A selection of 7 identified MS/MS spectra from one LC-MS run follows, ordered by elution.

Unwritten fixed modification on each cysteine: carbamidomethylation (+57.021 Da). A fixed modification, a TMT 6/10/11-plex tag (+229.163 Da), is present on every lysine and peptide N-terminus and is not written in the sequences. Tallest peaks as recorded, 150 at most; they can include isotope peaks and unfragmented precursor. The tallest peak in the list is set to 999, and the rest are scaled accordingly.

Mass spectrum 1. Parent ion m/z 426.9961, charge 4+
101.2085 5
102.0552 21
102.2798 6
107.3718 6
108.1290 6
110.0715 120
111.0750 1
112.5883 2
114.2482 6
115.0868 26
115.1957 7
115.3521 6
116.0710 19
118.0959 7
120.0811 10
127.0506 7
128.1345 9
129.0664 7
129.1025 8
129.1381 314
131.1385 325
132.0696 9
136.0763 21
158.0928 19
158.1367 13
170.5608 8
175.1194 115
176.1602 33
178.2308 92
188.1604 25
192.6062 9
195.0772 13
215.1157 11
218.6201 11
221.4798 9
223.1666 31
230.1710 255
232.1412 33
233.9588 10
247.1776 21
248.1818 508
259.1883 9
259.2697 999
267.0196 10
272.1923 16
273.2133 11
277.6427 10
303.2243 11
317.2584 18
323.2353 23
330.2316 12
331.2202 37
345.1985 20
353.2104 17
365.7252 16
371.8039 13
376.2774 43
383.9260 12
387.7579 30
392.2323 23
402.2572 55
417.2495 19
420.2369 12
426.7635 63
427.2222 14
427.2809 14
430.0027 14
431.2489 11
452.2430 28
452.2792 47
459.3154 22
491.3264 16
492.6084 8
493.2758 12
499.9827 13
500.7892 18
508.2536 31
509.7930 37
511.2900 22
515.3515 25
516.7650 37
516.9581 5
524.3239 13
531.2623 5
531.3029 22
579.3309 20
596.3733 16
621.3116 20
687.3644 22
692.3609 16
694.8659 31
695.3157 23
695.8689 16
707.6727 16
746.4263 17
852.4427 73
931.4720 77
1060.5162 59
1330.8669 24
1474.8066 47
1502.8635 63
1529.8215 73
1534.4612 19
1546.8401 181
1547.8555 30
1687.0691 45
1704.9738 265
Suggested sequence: TAERDEELKR (very likely, 90%)
Modified residues: only the fixed ones
Mass error: -1.1 ppm
Peak assignments: reporter ion 131.14 | reporter ion 129.14 | prec 1704.97 | tag ion 230.17 | y1 175.12 | b6 931.47 | b7 1060.52 | b2 402.26 | y5++ 452.28 | b1 331.22 | y6++ 509.79 | y4++ 387.76 | y2-NH3 515.35 | y7+++ 392.23 | y3++ 323.24 | b3 531.30 | imm. E 102.06 | y7-NH3++ 579.33 | y1-NH3 158.09 | y6-H2O++ 500.79 | a1 303.22 | reporter ion 128.13

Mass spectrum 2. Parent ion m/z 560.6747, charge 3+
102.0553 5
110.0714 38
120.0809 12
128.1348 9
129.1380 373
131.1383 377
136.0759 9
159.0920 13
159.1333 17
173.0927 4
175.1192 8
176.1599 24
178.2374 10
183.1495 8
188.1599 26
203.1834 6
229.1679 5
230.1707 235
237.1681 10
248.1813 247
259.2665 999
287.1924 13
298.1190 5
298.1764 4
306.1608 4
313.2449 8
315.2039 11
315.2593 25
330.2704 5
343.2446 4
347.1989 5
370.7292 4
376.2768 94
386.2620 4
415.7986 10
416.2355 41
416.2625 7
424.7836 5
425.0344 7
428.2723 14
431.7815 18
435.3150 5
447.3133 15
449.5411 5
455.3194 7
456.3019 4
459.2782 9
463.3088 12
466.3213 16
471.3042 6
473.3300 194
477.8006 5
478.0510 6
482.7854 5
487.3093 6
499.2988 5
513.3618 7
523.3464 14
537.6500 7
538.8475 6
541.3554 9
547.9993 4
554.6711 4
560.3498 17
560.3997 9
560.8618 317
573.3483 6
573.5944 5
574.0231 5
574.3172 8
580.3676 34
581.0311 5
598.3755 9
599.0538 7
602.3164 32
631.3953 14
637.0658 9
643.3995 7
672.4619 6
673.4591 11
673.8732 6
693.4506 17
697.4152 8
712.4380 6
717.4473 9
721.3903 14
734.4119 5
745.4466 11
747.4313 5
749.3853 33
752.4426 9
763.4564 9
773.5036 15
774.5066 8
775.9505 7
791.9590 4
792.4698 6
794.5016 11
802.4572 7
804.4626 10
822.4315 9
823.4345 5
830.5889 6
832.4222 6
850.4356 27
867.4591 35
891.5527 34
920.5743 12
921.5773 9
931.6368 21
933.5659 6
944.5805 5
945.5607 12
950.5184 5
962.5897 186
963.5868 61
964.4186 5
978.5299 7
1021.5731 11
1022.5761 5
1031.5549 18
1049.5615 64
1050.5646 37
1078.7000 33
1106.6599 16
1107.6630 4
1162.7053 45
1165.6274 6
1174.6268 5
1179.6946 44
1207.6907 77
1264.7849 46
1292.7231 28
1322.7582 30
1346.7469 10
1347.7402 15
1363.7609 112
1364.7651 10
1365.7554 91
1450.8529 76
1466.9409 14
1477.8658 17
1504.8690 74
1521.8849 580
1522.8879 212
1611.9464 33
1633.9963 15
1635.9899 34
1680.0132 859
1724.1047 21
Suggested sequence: GEWFTKPK (very likely, 90%)
Modified residues: only the fixed ones
Mass error: +0.5 ppm
Peak assignments: prec 1680.01 | reporter ion 131.14 | reporter ion 129.14 | tag ion 230.17 | y2 473.33 | y1 376.28 | b6 1207.69 | y6 1264.78 | a6 1179.69 | b2 416.24 | b4 749.39 | y5 1078.70 | b3 602.32 | b5 850.44 | y4 931.64 | y4++ 466.32 | a4 721.39 | imm. W 159.09 | b1 287.19 | imm. F 120.08 | y2++ 237.17 | y3++ 415.80 | a5 822.43 | reporter ion 128.13 | a3 574.32 | y7++ 697.42 | y2-H2O 455.32 | b5-H2O 832.42 | y3 830.59 | imm. E 102.06 | a5 isotope 823.43 | prec-H2O+++ 554.67 | y2-NH3 456.30

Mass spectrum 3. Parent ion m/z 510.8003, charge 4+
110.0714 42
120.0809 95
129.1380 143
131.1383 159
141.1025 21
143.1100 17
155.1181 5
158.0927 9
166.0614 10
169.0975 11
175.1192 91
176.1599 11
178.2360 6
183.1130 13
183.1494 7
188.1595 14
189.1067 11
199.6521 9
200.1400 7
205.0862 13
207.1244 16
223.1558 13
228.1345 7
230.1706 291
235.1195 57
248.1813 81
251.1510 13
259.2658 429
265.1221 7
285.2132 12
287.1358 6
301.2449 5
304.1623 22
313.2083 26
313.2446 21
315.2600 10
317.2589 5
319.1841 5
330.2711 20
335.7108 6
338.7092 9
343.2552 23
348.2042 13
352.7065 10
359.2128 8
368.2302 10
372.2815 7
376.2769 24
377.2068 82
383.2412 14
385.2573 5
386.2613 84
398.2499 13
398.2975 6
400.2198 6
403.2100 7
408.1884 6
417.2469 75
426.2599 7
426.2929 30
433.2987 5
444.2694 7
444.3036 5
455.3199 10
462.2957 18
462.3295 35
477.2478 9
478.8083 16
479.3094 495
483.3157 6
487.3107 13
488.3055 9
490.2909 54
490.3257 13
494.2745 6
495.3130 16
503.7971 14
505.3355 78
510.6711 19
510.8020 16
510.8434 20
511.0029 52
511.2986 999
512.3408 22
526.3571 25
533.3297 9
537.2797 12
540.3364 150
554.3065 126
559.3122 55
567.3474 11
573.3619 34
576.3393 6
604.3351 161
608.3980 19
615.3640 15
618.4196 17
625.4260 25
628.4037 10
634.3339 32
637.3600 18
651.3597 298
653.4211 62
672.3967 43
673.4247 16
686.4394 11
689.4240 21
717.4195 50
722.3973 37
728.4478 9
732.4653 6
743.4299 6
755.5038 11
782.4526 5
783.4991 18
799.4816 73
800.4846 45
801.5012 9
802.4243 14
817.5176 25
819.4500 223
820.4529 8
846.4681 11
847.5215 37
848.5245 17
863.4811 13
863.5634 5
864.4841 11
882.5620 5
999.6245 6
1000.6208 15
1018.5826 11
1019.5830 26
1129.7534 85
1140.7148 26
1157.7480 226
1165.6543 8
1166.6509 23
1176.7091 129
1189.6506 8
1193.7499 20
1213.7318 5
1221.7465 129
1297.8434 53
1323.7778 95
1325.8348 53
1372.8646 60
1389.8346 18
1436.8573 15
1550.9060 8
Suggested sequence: M[Oxidation]LNIFKPAPHIER (near certain, 99%)
Modified residues: oxidation on M1
Mass error: -1.7 ppm
Peak assignments: y5 651.36 | tag ion 230.17 | b6-CH4SO 1157.75 | y7 819.45 | b3 604.34 | reporter ion 131.14 | b3-CH4SO 540.34 | reporter ion 129.14 | y8 1176.71 | b6 1221.75 | y4 554.31 | imm. F 120.08 | y9 1323.78 | y1 175.12 | b1 377.21 | y3 417.25 | b4-CH4SO 653.42 | b2 490.29 | b8-CH4SO 1325.83 | b4 717.42 | b5-CH4SO 800.48 | imm. H 110.07 | y6 722.40 | y5-NH3 634.33 | b2-CH4SO 426.29 | internal KPA 526.36 | y2 304.16 | a4 689.42 | a6 1193.75 | a2 462.30 | b8 1389.83 | internal IFK 618.42 | internal FKPA 673.42 | prec++++ 510.80 | y10 1436.86 | y7-NH3 802.42 | internal PHI 348.20 | y4-NH3 537.28 | internal PHIE 477.25 | y1-NH3 158.09 | y11 1550.91 | y7 isotope 820.45 | internal PAPH 403.21 | a3 576.34 | y3-NH3 400.22 | y2-NH3 287.14 | internal NIFK 732.47

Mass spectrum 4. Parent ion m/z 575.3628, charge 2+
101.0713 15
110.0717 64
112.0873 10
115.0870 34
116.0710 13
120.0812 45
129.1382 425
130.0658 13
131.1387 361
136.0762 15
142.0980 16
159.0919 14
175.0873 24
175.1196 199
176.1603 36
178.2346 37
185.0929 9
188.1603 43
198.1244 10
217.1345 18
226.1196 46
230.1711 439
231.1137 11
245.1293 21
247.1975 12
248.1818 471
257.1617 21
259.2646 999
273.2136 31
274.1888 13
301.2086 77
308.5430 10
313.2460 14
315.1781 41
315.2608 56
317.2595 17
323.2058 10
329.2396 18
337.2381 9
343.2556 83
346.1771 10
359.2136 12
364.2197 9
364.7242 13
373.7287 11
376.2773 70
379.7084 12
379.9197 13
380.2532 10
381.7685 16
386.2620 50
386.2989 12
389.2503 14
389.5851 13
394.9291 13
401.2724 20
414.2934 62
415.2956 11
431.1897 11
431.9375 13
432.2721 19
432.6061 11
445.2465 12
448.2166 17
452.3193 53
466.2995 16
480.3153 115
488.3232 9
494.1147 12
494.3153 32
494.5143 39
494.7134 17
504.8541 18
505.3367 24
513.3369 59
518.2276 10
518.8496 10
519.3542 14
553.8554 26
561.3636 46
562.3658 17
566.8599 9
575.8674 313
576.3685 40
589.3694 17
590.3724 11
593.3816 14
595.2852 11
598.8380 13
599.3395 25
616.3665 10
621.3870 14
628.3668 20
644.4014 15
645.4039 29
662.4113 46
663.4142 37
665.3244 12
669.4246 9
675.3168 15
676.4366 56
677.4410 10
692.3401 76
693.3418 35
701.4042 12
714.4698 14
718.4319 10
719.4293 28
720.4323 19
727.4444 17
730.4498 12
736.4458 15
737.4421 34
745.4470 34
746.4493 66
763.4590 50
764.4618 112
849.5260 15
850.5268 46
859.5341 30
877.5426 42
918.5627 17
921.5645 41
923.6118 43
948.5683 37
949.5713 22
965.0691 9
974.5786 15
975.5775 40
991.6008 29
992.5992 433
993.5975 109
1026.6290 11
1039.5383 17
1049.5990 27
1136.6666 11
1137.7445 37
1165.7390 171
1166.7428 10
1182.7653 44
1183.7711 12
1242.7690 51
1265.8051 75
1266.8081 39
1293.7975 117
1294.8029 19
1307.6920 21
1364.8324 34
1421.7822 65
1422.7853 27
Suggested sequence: AIFTTIVR (very likely, 90%)
Modified residues: only the fixed ones
Mass error: -0.9 ppm
Peak assignments: tag ion 230.17 | reporter ion 129.14 | reporter ion 131.14 | y1 175.12 | b1 301.21 | b2 414.29 | b5 763.46 | b4 662.41 | b3 561.36 | imm. F 120.08 | b4 isotope 663.41 | b5-H2O 745.45 | a1 273.21 | y2-NH3 257.16 | b3 isotope 562.37 | y5 589.37 | y6 736.45 | b4-H2O 644.40 | y7 849.53 | y2 274.19 | a2 386.30 | b2 isotope 415.30 | y5 isotope 590.37 | y6-H2O 718.43 | imm. R-NH3 112.09 | y4 488.32

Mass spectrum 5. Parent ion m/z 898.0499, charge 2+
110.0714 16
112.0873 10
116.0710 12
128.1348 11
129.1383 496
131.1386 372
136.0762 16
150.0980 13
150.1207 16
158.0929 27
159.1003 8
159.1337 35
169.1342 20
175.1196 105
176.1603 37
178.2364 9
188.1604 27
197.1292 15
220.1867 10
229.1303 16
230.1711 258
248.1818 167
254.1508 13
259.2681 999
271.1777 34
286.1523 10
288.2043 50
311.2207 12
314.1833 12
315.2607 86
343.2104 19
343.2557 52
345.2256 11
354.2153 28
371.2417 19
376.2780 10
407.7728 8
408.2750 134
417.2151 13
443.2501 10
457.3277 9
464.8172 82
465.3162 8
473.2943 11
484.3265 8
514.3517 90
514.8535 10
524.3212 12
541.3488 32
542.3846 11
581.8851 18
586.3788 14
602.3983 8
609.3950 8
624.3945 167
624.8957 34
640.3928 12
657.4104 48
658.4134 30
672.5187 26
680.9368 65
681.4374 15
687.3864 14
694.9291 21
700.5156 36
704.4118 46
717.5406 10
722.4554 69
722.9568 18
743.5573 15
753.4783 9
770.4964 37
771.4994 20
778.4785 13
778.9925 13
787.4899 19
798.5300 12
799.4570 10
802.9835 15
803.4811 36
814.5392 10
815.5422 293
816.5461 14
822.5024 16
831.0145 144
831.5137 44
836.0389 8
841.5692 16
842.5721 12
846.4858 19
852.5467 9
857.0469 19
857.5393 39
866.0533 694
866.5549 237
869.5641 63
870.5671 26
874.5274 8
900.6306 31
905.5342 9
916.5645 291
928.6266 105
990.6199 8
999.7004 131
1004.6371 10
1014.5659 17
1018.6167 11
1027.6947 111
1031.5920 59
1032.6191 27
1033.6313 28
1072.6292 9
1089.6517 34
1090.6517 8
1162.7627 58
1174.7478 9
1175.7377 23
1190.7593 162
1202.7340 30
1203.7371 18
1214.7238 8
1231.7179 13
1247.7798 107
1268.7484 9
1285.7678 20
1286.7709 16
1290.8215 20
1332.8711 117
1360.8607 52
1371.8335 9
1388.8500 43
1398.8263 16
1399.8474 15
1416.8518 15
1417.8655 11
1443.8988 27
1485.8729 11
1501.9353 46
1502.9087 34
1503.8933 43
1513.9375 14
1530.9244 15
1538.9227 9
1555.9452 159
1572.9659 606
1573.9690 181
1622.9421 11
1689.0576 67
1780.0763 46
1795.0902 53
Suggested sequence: LKDLVYGLM[Oxidation]LR (near certain, 99%)
Modified residues: oxidation on M9
Mass error: +0.5 ppm
Peak assignments: prec-CH4SO++ 866.05 | reporter ion 129.14 | reporter ion 131.14 | b3 815.54 | y8-CH4SO 916.56 | tag ion 230.17 | prec-CH4SO++ isotope 866.55 | b7++ 624.39 | b6 1190.76 | a5 999.70 | a8 1332.87 | b5 1027.69 | b7 1247.78 | y1 175.12 | b4 928.63 | b5++ 514.35 | a1 315.26 | b8++ 680.94 | y9-CH4SO 1031.59 | a6 1162.76 | prec 1795.09 | b1 343.26 | b8 1360.86 | y2 288.20 | y6-CH4SO 704.41 | y10-CH4SO 1388.85 | y7-CH4SO 803.48 | b2 700.52 | y2-NH3 271.18 | b7++ isotope 624.90 | y5-CH4SO 541.35 | a4 900.63 | b9-CH4SO 1443.90 | y1-NH3 158.09 | a2 672.52 | y3-CH4SO 371.24 | imm. Y 136.08 | b8++ isotope 681.44 | internal KDL 586.38 | b3 isotope 816.55 | reporter ion 128.13 | imm. R-NH3 112.09 | b5++ isotope 514.85 | y4-CH4SO 484.33

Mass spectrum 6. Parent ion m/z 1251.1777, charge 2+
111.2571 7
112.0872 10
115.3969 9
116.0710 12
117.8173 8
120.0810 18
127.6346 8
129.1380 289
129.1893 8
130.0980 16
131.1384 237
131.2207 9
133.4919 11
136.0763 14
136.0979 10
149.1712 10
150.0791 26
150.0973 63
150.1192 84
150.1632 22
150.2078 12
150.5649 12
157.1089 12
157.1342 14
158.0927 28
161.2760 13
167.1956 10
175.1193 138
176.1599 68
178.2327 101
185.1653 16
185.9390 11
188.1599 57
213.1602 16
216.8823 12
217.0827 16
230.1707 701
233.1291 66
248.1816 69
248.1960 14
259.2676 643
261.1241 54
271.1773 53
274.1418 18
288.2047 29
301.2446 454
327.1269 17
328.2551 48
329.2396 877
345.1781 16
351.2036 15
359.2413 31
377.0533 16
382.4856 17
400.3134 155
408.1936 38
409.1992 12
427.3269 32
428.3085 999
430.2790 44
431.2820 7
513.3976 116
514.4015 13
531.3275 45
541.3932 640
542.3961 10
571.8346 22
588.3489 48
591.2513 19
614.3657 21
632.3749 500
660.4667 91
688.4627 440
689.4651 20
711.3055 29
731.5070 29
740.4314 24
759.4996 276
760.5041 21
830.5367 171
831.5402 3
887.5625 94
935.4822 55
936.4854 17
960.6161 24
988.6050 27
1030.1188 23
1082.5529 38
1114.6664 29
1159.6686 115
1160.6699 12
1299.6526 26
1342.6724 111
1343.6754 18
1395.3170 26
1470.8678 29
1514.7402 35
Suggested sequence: VVIFAAGTGNPYFSTDTTAALR (very likely, 90%)
Modified residues: only the fixed ones
Mass error: +9.7 ppm
Peak assignments: b2 428.31 | b1 329.24 | tag ion 230.17 | b3 541.39 | y6 632.37 | a1 301.24 | b4 688.46 | reporter ion 129.14 | b5 759.50 | reporter ion 131.14 | b6 830.54 | a2 400.31 | y1 175.12 | a3 513.40 | b10 1159.67 | y12 1342.67 | b7 887.56 | a4 660.47 | internal PY-CO 233.13 | y9 935.48 | internal PY 261.12 | y2-NH3 271.18 | y5 531.33 | y4 430.28 | internal PYF 408.19 | y10 1082.55 | y3 359.24 | y2 288.20 | a5 731.51 | internal PYFSTD 711.31 | y1-NH3 158.09 | b8 988.61 | a8 960.62 | y6-H2O 614.37 | b5 isotope 760.50 | b4 isotope 689.47 | internal TTA 274.14 | y12 isotope 1343.68 | imm. F 120.08 | y9 isotope 936.49 | internal VI-CO 185.17 | internal TTAA 345.18 | internal TD 217.08 | internal VI 213.16 | imm. Y 136.08 | a3 isotope 514.40 | internal PYF isotope 409.20 | b10 isotope 1160.67 | y1-H2O 157.11 | imm. R-NH3 112.09 | b3 isotope 542.40 | y4 isotope 431.28 | b6 isotope 831.54

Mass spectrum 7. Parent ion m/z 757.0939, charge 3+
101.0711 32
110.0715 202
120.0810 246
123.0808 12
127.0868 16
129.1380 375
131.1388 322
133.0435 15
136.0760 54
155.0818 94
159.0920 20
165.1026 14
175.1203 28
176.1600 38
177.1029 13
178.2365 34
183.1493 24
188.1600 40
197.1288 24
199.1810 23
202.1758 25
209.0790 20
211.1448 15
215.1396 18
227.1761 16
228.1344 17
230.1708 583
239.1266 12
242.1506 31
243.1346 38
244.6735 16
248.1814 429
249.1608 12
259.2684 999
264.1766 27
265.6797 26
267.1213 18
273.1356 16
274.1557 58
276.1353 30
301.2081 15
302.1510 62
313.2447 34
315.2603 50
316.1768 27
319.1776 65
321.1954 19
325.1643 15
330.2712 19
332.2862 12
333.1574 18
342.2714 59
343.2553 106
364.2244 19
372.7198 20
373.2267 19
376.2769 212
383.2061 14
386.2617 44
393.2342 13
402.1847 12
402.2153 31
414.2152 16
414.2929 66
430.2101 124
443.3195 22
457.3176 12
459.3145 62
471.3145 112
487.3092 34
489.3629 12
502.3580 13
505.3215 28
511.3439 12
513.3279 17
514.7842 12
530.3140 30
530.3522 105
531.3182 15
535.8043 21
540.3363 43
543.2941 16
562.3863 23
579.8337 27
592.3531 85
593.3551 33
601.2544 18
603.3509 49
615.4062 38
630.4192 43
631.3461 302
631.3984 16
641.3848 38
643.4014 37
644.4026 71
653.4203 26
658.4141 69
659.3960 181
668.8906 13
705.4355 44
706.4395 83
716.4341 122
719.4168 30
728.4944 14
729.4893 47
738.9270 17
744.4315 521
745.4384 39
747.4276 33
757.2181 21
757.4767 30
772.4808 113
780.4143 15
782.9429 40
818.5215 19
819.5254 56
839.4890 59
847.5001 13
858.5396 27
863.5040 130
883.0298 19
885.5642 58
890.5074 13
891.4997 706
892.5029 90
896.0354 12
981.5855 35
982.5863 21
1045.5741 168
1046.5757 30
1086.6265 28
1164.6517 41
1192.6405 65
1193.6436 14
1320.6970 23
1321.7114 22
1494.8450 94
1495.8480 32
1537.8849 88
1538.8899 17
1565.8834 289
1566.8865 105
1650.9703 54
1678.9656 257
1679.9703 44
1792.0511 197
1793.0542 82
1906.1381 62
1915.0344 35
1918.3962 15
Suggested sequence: IQCLFPGFQLLEAM[Oxidation]K (very likely, 90%)
Modified residues: oxidation on M14
Mass error: +8.0 ppm
Peak assignments: b5 891.50 | tag ion 230.17 | b4 744.43 | reporter ion 129.14 | reporter ion 131.14 | b3 631.35 | imm. F 120.08 | y1 376.28 | y4-CH4SO 659.40 | b7 1045.57 | a5 863.50 | internal PGFQ 430.21 | a4 716.43 | y5-CH4SO 772.48 | b2 471.31 | b1 343.26 | y3-CH4SO 530.35 | b5 isotope 892.50 | b8 1192.64 | internal FPG 302.15 | y2-CH4SO 459.31 | y6-CH4SO 885.56 | a1 315.26 | a3 603.35 | a8 1164.65 | b4 isotope 745.44 | imm. Q 101.07 | b7 isotope 1046.58 | y7-H2O++ 530.31 | b9 1320.70 | a2 443.32 | b9 isotope 1321.71 | internal GFQ 333.16 | internal PGFQL 543.29 | imm. C(cam) 133.04 | b8 isotope 1193.64 | internal QCL 402.18

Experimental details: The sample was sourced from Bacillus subtilis PY79. Conditions of this sample: strain: PY79; material: mature spores; extract: high pH reversed-phase peptide fraction; fraction: 8. Proteins were cut into peptides with trypsin. Measurements were performed with Orbitrap Fusion as the instrument.